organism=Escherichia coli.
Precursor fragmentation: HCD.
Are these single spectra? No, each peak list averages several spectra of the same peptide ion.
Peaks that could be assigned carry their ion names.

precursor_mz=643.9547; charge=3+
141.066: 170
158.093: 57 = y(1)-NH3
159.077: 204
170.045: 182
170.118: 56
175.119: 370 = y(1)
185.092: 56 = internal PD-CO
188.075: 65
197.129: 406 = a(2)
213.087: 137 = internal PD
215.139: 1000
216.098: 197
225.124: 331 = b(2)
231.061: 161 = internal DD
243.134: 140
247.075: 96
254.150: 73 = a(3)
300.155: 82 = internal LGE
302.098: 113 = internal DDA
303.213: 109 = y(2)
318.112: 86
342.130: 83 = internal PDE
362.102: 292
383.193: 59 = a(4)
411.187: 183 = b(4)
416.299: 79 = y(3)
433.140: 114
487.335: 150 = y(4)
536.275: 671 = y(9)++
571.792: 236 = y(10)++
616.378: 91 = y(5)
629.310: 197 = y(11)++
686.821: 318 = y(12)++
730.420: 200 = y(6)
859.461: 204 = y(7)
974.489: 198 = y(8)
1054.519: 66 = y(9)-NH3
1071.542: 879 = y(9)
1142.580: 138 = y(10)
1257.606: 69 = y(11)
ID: E(pyro)LGEM(ox)DDAPDENEALKR
Reliability: confident, 99%
Modifications: cyclisation to pyroglutamate on E1 and oxidation on M5 | Chemical formula: C78H124N22O33S | Calculated mass: 1928.8422 Da | Share of listed intensity explained: 69% | Bond coverage: 14 of 16 | Organism: Escherichia coli